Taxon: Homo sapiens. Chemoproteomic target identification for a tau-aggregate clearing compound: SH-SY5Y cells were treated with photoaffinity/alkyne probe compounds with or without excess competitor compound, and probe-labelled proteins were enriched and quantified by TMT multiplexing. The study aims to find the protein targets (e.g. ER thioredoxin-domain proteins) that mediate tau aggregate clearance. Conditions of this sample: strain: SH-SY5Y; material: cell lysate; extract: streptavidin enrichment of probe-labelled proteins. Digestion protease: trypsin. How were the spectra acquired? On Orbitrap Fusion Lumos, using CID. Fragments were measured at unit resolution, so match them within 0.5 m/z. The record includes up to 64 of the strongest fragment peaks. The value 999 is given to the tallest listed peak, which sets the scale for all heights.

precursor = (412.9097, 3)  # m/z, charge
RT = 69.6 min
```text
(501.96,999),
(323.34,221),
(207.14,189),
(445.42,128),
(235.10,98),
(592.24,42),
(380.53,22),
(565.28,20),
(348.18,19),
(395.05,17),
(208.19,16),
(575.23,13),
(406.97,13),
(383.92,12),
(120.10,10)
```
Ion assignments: 323.34: y3(2+) +IRK(+229.16), 380.53: y4(2+) +D, 445.42: y5(2+) +E, 501.96: y6(2+) +L, 235.10: b2 +SF, 592.24: b5 +LED, 207.14: a2, 120.10: immonium F
Putative peptide: SFLEDIRK(+229.16)
Confidence: 0.99
Calculated monoisotopic mass: 1235.7077 Da; Precursor mass error: -0.3 ppm; Share of listed intensity explained: 94%; Backbone bonds with an ion: 4 of 7; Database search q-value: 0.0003; Order taken from the database: S1-F2, I6-K8